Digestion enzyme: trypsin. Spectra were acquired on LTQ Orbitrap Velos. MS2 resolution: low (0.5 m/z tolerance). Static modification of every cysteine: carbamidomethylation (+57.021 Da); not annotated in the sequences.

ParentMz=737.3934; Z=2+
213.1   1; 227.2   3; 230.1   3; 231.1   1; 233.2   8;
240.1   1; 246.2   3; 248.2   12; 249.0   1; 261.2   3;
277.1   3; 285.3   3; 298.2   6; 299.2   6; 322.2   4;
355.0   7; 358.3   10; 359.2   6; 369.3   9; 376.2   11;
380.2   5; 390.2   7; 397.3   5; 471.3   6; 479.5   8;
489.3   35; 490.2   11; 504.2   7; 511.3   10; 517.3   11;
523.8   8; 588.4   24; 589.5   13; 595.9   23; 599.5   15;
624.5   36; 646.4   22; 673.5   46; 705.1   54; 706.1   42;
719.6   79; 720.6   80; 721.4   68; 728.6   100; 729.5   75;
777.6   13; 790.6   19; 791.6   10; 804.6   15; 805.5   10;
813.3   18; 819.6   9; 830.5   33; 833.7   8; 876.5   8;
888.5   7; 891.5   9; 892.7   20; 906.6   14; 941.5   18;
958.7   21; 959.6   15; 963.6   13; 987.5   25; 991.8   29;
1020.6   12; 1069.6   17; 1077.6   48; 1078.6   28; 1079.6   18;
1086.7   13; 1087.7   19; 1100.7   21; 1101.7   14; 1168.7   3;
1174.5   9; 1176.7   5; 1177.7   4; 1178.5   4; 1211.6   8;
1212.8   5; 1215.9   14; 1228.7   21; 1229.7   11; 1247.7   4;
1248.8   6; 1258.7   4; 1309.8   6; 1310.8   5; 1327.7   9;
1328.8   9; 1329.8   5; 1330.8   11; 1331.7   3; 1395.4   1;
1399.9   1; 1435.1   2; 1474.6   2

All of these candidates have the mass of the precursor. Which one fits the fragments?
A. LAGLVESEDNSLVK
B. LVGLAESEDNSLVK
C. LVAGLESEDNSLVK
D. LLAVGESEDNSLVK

Candidate D.

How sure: very strong
Ion assignments:
mz,ion
227.2,b2
246.2,y2
298.2,b3
369.3,a4
397.3,b4
624.5,y12 2+
728.6,p-H2O 2+
804.6,y7
891.5,y8
1020.6,y9
1077.6,y10
1078.6,y10 isotope
1176.7,y11
1177.7,y11 isotope
1211.6,b12-NH3
1228.7,b12
1229.7,b12 isotope
1247.7,y12
1309.8,b13-H2O
1310.8,b13-H2O isotope
1327.7,b13